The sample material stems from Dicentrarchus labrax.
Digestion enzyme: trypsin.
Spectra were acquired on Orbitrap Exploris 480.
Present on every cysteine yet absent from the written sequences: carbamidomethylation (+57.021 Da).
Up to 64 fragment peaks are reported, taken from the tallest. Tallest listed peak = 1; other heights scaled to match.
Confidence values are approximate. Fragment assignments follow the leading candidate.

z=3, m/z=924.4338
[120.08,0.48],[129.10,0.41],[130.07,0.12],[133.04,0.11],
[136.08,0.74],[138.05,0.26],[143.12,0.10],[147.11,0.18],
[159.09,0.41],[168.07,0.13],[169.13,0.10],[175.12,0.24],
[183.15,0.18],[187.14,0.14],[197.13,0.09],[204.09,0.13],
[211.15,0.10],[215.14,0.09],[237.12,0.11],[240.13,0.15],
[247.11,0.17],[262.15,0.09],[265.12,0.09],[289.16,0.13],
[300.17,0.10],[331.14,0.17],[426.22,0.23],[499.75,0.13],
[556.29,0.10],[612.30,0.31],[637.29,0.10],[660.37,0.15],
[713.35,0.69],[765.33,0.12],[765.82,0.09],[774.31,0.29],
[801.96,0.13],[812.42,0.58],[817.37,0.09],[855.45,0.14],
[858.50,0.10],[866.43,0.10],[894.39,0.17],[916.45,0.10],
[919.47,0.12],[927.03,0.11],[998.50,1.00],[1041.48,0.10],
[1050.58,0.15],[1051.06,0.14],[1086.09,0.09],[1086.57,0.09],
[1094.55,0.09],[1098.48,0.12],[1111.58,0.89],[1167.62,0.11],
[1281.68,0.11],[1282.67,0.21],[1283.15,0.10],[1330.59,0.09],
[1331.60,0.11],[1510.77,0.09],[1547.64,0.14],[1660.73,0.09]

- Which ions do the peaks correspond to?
  Imm-F 120.08; Imm-Y 136.08; Imm-W 159.09; y1 175.12; a2 237.12; b2-H2O 247.11; b2 265.12; y2 289.16; internal IW 300.17; y3 426.22; y7++ 499.75; y8++ 556.29; y4 612.30; b5 637.29; y5 713.35; b7 765.33; b14-NH3++ 765.82; b14++ 774.31; y6 812.42; b8 894.39; y7 998.50; y8-NH3 1094.55; b10 1098.48; y8 1111.58; y10 1281.68; y12 1510.77; b14 1547.64; b15 1660.73

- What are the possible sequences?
  YTEKDAGEFGYDNGIIWVTWHNR, probability 0.99

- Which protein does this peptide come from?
  Fibrinogen gamma chain (A0A8C4IIX8), residues 374 to 396; the same sequence is also encoded elsewhere (other genes: 1).